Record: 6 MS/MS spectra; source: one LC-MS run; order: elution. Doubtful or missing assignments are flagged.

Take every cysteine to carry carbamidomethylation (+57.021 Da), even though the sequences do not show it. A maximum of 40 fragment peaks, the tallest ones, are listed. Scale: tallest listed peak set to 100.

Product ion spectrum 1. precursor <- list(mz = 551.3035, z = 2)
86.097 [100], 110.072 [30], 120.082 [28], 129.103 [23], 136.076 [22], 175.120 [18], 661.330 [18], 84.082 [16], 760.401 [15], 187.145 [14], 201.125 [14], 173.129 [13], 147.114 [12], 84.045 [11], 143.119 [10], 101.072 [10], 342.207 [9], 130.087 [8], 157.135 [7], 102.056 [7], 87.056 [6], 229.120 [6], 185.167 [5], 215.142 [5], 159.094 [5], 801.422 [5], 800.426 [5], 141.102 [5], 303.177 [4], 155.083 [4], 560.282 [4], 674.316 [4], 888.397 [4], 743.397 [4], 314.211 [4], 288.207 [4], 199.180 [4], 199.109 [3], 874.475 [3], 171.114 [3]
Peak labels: 175.120 is y1+ +R | 303.177 is y2+ +Q | 560.282 is y4+ +QE | 661.330 is y5+ +T | 760.401 is y6+ +V | 229.120 is b2+ +[Formyl]-TV | 342.207 is b3+ +I | 102.056 is a1+ | 201.125 is a2+ | 314.211 is a3+ | 84.045 is immonium E-H2O | 86.097 is immonium L/I | 101.072 is immonium Q
Possible identities:
1) [Formyl]-TVIVTQEQR, 0.65
2) other, 0.35

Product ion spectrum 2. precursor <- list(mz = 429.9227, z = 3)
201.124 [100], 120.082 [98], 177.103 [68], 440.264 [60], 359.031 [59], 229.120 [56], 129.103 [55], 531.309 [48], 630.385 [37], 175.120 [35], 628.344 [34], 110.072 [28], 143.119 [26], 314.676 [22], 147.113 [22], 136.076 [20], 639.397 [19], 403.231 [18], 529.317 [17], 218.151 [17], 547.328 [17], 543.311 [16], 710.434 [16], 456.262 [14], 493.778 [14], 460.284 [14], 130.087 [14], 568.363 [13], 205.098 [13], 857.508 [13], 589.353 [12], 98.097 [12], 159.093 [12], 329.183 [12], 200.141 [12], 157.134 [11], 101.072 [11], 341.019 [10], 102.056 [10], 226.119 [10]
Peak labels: 175.120 is y1+ +R | 403.231 is y3+ +VE | 628.344 is y5+ +PQ | 314.676 is y5++ | 547.328 is b5+ | 529.317 is b5-H2O+ | 101.072 is immonium Q | 102.056 is immonium E | 120.082 is immonium F
Possible identities:
1) K[Methyl]VFASLPQVER, 0.65
2) other, 0.35

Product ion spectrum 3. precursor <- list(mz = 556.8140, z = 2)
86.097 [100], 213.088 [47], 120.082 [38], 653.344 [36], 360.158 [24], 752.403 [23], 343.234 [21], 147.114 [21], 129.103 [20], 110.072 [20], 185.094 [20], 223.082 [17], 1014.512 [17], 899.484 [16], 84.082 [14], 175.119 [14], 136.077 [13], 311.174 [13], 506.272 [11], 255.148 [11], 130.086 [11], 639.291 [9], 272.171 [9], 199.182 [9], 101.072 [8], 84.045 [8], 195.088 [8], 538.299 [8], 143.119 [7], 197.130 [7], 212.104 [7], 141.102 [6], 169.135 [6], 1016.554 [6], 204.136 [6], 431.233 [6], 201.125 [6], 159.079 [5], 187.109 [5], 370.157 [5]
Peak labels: 147.114 is y1+ +K | 343.234 is y3+ +PV | 223.082 is b2+ +[Formyl]-GH | 370.157 is b3+ +F | 129.103 is y1-H2O+ | 130.086 is y1-NH3+ | 639.291 is b6-H2O+ | 195.088 is a2+ | 84.082 is immonium K-NH3 | 86.097 is immonium L/I | 110.072 is immonium H | 120.082 is immonium F
Possible identities:
1) [Formyl]-GHFSISIPVK, 0.25
2) other, 0.75

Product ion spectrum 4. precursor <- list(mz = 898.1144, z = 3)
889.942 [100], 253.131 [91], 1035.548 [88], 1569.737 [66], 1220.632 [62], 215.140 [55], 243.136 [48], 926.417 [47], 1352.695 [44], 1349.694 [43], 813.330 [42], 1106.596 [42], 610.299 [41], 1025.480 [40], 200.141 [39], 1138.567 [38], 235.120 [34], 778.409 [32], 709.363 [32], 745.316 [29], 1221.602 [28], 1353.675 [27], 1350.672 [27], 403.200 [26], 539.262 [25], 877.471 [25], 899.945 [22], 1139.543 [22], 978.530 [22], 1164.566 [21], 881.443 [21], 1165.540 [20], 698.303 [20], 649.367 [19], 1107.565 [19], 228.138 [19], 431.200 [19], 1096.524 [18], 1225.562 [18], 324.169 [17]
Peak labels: 253.131 is y2+ +PH | 324.169 is y3+ +A | 539.262 is y5+ +SQ | 610.299 is y6+ +A | 709.363 is y7+ +V | 1096.524 is y10+ +NCL | 1138.567 is y22++ | 243.136 is b2+ +IE | 235.120 is y2-H2O+ | 1350.672 is b14-H2O+ | 215.140 is a2+
Possible identities:
1) IESSSASLANGHTLDLNCLVASQAPH, 0.90
Error: +10.8 ppm; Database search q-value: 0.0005; From protein: Basement membrane-specific heparan sulfate proteoglycan core protein (HSPG2, P98160); Residues: 2538-2563

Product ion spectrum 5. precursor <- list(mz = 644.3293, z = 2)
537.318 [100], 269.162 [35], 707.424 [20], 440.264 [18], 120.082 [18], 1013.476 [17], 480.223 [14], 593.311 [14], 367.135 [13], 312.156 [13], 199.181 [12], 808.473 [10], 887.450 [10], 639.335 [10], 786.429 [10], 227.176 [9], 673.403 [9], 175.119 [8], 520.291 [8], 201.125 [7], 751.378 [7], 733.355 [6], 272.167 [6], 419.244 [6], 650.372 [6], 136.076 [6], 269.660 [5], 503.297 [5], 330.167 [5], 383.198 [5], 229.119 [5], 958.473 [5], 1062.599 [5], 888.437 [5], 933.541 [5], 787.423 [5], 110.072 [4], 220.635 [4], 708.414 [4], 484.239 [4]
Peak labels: 175.119 is y1+ +R | 419.244 is y3+ +PF | 639.335 is y5+ +GY | 887.450 is y7+ +TF | 958.473 is y8+ +A | 229.119 is b2+ +[Formyl]-TV | 330.167 is b3+ +T | 312.156 is b3-H2O+ | 383.198 is b4-H2O+ | 484.239 is b5-H2O+ | 201.125 is a2+ | 120.082 is immonium F | 136.076 is immonium Y
Possible identities:
1) [Formyl]-TVTATFGYPFR, 0.85
2) other, 0.15
Error: +11.3 ppm; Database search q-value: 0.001; From protein: Synaptophysin-like protein 1 (SYPL1, Q16563); Residues: 73-83

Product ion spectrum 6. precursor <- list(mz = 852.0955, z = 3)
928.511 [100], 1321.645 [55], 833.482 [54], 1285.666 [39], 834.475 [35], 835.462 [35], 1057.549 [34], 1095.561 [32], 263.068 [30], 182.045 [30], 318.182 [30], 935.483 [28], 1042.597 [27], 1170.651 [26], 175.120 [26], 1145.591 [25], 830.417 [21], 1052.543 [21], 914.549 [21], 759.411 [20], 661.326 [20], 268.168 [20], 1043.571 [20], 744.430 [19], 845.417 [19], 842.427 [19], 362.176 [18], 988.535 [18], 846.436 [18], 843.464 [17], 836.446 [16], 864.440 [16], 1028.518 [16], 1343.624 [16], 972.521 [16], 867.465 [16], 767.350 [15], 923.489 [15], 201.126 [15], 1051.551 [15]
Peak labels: 175.120 is y1+ +R | 835.462 is y7+ | 972.521 is y8+ +H | 867.465 is y14++ | 1052.543 is y17++ +EQL | 263.068 is b2+ +DM[Oxidation]
Possible identities:
1) DM[Oxidation]TSEQLDDILK[Methyl]YHTEIVFAR, 0.25
2) DM[Oxidation]TSEQLDD[Methyl]ILKYHTEIVFAR, 0.05
3) DM[Oxidation]TSEQLD[Methyl]DILKYHTEIVFAR, 0.05
4) other, 0.65
The fragments leave the site open.

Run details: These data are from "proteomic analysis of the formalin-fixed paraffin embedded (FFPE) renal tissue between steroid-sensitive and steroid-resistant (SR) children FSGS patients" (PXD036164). Derived from Homo sapiens. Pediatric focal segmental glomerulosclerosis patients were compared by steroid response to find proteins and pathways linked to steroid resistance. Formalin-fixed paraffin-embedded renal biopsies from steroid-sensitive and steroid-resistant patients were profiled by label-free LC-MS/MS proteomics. Recorded for this sample: material: kidney biopsy, formalin-fixed paraffin-embedded; clinical group: focal segmental glomerulosclerosis (children). Digestion protease: trypsin. Mass spectrometer: Q Exactive HF. Fragmentation method: HCD.